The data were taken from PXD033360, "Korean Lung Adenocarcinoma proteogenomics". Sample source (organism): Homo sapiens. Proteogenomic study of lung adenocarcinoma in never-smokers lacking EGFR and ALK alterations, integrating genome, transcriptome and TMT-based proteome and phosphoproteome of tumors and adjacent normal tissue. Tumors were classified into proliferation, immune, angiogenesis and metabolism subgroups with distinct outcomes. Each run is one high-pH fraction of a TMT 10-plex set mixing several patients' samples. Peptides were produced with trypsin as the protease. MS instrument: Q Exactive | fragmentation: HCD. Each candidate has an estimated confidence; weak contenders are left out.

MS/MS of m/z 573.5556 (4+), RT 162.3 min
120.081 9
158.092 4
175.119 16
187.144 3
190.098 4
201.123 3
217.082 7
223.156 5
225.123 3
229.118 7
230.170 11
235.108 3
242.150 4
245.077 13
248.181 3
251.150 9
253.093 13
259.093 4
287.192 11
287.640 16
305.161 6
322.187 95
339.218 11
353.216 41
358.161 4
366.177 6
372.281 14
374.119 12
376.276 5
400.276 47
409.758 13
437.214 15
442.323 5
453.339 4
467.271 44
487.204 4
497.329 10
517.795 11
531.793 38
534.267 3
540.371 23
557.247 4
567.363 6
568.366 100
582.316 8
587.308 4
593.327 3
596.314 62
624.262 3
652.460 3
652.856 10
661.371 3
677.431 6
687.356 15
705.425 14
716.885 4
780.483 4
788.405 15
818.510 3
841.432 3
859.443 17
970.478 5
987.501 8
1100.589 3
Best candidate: [TMT6plex]-GLPAHLDEELQATLHDFR, probability 99%
Mods: a TMT 6/10/11-plex tag on the N-terminus
Formula: C99[13C]4H160N27[15N]O31
Calculated monoisotopic mass: 2290.1909 Da
Mass error: +1.1 ppm
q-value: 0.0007
Termini: one end was not made by the enzyme
Explained peaks:
120.08  F immonium
158.09  y1-NH3
175.12  y1
201.12  internal LD-CO
217.08  internal DE-CO
223.16  internal HL-CO
229.12  internal LD
230.17  whole tag
242.15  internal LQ
245.08  internal DE
251.15  internal HL
253.09  internal HD
259.09  internal EE
287.19  b1
287.64  y4^2
305.16  y2-NH3
322.19  y2
353.22  b5^2
358.16  internal LDE
366.18  internal HLD
372.28  a2
374.12  internal DEE
400.28  b2
409.76  b6^2
437.21  y3
467.27  b7^2
487.20  internal LDEE
497.33  b3
531.79  b8^2
534.27  internal PAHLD
540.37  a4
557.25  y4-NH3
568.37  b4
587.31  b9-H2O^2
596.31  b9^2
652.86  b10^2
677.43  a5
687.36  y5
705.43  b5
716.89  b11^2
788.41  y6
818.51  b6
841.43  y7-H2O
859.44  y7
970.48  y8-NH3
987.50  y8
1100.59  y9